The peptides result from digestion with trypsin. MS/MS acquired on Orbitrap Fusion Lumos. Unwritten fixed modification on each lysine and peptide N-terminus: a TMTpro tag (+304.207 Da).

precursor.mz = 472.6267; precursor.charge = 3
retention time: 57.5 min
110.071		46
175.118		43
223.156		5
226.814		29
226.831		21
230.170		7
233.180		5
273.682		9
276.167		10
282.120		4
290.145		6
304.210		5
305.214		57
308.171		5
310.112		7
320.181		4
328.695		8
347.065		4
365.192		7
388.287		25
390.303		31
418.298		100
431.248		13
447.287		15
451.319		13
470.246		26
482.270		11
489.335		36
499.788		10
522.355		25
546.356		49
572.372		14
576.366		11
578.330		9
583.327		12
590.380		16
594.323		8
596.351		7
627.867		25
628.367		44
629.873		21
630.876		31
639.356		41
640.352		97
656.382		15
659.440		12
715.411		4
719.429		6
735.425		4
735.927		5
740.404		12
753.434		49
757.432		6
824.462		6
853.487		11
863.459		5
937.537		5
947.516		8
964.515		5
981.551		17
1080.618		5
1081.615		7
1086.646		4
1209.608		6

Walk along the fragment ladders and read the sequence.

In neutral form, the 3+ precursor at m/z 472.6267 has a mass of 1414.858 Da.

y series, read from the C-terminus, starting from water plus a proton (19.018):
y1 175.118: +156.100 = R
y2 290.145: +115.027 = D
y ion 656.382: +366.237 = a gap, left open
y ion 757.432: +101.050 = T
Going from the last y ion to the whole peptide (MH+): 658.43 = a gap, left open

b series, reading in from the N-terminus, initial value a proton (1.007):
b1 418.298: +417.291 = L/I with the terminal +304.21
b2 546.356: +128.058 = Q
b3 659.440: +113.084 = L/I

Putting the steps together: LQLT[366.237]DR. This is not a full sequence. L = Leu or Ile.

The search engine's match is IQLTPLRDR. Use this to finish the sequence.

366.237: PLR, 366.238 by calculation
The whole peptide comes to 1414.858 Da, against 1414.858 measured.

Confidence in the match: 0.99
Fragment matches: b1 = 418.298, whole tag = 305.214, b2 = 546.356, y1 = 175.118, y5-NH3 = 639.356, a1 = 390.303, y8-NH3 = 981.551, y5 = 656.382, b3 = 659.440, y6-NH3 = 740.404, internal PLRD = 482.270, y7-NH3 = 853.487, y8^2 = 499.788, y5^2 = 328.695, y6 = 757.432, y2 = 290.145, y5-NH3^2 = 320.181
Probably co-isolated: LATEKFDGHIGIGHTR (5+), giving y2 = 276.167, y4 = 470.246, b2 = 489.335, y5 = 583.327, b3 = 590.380, y6 = 640.352, b4 = 719.429, y7 = 753.434, y9 = 947.516, y11 = 1209.608